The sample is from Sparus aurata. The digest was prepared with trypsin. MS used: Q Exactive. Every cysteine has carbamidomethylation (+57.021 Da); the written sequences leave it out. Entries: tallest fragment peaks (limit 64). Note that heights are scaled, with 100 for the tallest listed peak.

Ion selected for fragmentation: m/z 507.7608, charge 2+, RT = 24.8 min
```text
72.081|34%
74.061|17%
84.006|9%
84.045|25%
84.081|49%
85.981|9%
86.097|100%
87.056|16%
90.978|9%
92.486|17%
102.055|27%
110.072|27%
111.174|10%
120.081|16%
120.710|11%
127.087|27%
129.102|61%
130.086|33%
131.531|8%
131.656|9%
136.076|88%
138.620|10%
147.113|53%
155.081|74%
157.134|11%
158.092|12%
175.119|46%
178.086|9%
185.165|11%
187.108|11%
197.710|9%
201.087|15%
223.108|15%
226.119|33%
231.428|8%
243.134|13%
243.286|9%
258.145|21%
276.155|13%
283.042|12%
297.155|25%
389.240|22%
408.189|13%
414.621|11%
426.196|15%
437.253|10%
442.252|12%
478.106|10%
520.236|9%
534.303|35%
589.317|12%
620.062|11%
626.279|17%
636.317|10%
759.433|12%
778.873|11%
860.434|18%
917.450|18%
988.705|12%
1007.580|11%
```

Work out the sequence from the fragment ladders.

Precursor m/z 507.7608, charge 2+, neutral mass 1013.507 Da.

y ladder (C-terminus first), start = water + proton (19.018):
y1 147.113: +128.095 = K
y2 276.155: +129.042 = E
y3 389.240: +113.085 = L/I
y5 589.317: +200.077 = a gap that may be A + E (this step gives no order)
y? 860.434: +271.117 = a gap that may be D + R (this step gives no order)
y? 917.450: +57.016 = G
Remainder from the last y ion to MH+: 97.06 = P

The b series goes from the N-terminus, and its starting value is a proton (1.007):
b2 155.081: +154.074 = a gap that may be G + P (this step gives no order)
b3 226.119: +71.038 = A
b4 297.155: +71.036 = A
b5 426.196: +129.041 = E
b7 626.279: +200.083 = a gap that may be A + E (this step gives no order)
Gap between the last b ion and the whole peptide (MH+, less water): 370.22 = unidentified residues

Result: PGAAE[gap 200.083]LEK, incomplete where a mass is shown. Each L may be isoleucine.

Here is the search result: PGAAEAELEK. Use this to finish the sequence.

Gap 200.083 -> AE (200.080)
Total: 1013.503 Da calculated, 1013.507 Da from the precursor.

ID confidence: almost certain, 99%
Ion assignments: 86.10 immonium L/I; 155.08 b2; 129.10 y1-H2O; 147.11 y1; 84.08 immonium K-NH3; 130.09 y1-NH3; 226.12 b3; 127.09 a2; 102.06 immonium E; 84.05 immonium E-H2O; 297.16 b4; 389.24 y3; 258.15 y2-H2O; 860.43 y8; 917.45 y9; 626.28 b7; 426.20 b5; 408.19 b5-H2O; 276.16 y2; 589.32 y5